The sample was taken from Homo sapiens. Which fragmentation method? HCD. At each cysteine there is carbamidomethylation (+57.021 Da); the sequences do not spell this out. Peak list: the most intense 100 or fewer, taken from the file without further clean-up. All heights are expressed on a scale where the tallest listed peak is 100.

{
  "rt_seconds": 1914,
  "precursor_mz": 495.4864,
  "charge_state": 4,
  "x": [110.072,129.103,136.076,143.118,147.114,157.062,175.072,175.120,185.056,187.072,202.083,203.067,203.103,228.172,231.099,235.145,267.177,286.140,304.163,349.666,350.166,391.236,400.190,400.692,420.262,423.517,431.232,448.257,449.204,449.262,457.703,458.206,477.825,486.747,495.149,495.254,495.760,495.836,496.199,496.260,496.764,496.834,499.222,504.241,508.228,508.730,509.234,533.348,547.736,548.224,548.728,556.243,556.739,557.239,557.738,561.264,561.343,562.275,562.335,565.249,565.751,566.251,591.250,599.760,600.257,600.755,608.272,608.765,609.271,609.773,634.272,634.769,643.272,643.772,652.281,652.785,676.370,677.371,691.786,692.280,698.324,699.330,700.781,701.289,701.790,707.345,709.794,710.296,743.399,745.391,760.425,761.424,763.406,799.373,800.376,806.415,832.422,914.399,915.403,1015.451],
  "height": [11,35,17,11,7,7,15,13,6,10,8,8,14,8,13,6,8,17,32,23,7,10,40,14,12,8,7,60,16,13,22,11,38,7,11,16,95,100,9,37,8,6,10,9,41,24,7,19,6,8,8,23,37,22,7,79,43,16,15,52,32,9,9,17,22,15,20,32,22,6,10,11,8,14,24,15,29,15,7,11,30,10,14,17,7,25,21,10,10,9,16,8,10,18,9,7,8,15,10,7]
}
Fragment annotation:
175.120 y1 +R
304.163 y2 +E
504.241 y4 +AE
561.264 y5 +G
698.324 y6 +H
349.666 y6^2
799.373 y7 +T
400.190 y7^2
914.399 y8 +N[Deamidated]
457.703 y8^2
1015.451 y9 +T
508.228 y9^2
565.249 y10^2 +N
608.765 y11^2 +S
652.281 y12^2 +S
709.794 y13^2 +D
228.172 b2 +KV
391.236 b3 +Y
448.257 b4 +G
561.343 b5 +I
676.370 b6 +D
763.406 b7 +S
499.222 y9-H2O^2
556.243 y10-H2O^2
556.739 y10-NH3^2
599.760 y11-H2O^2
600.257 y11-NH3^2
643.272 y12-H2O^2
643.772 y12-NH3^2
701.289 y13-NH3^2
431.232 b4-NH3
745.391 b7-H2O
832.422 b8-H2O
420.262 a4
533.348 a5
157.062 SS-H2O internal
175.072 SS internal
185.056 DS-H2O internal
202.083 SN internal
203.067 DS internal
286.140 GID internal
449.204 YGID internal
110.072 imm H
136.076 imm Y
350.166 y6^2 M+1
400.692 y7^2 M+1
449.262 b4 M+1
458.206 y8^2 M+1
508.730 y9^2 M+1
509.234 y9^2 M+2
557.239 y10-NH3^2 M+1
557.738 y10-NH3^2 M+2
565.751 y10^2 M+1
566.251 y10^2 M+2
600.755 y11-NH3^2 M+1
609.271 y11^2 M+1
609.773 y11^2 M+2
652.785 y12^2 M+1
677.371 b6 M+1
699.330 y6 M+1
701.790 y13-NH3^2 M+1
710.296 y13^2 M+1
800.376 y7 M+1
915.403 y8 M+1
Best match: KVYGIDSSNTN[Deamidated]THGAEER [very strong]
Calculated monoisotopic mass: 1977.9028 Da
Bonds covered: 15 of 17
Species: Homo sapiens
Observed mass: 1977.916 Da
Order not fixed by the main ion series: K1-V2, A15-E16